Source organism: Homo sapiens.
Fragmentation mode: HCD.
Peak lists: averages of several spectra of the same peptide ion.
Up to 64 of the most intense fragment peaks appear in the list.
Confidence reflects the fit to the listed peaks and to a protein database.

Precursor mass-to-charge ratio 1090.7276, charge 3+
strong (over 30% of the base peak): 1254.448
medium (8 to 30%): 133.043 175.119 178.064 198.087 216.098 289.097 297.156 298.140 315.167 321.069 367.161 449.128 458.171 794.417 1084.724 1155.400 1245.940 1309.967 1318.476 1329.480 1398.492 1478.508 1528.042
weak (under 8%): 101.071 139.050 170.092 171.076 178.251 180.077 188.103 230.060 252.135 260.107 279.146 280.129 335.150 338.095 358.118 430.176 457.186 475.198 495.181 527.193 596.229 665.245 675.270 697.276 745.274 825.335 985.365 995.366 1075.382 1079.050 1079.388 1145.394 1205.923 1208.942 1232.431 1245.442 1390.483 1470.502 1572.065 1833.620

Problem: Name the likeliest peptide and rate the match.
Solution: {"QSVC(cam)C(cam)QPTC(cam)C(cam)RPSC(cam)C(cam)PSC(cam)C(cam)QTTC(cam)C(cam)R": "99%"}

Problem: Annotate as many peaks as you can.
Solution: a1 = 101.071, immonium C(cam) = 133.043, y1 = 175.119, a2 = 188.103, b2-H2O = 198.087, b2 = 216.098, internal-VC(cam) = 260.107, internal-C(cam)Q = 289.097, b3-H2O = 297.156, b3-NH3 = 298.140, b3 = 315.167, internal-C(cam)C(cam) = 321.069, y2 = 335.150, internal-C(cam)C(cam)Q = 449.128, b4-H2O = 457.186, b4-NH3 = 458.171, b4 = 475.198, y3 = 495.181, y4 = 596.229, y10++ = 665.245, internal-PTC(cam)C(cam)R = 675.270, y5 = 697.276, y6 = 825.335, y7 = 985.365, y15++ = 995.366, y16++ = 1075.382, p-H2O+++ = 1084.724, y8 = 1145.394, y17++ = 1155.400, y18++ = 1205.923, y9 = 1232.431, y19-H2O++ = 1245.442, y19-NH3++ = 1245.940, y19++ = 1254.448, y20-NH3++ = 1309.967, y20++ = 1318.476, y10 = 1329.480, y21++ = 1398.492, y22++ = 1478.508, y23++ = 1528.042, y14 = 1833.620

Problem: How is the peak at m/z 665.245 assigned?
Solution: You are looking at y10++ at m/z 665.245, which corresponds to the last 10 residues (PSCCQTTCCR), charge 2+.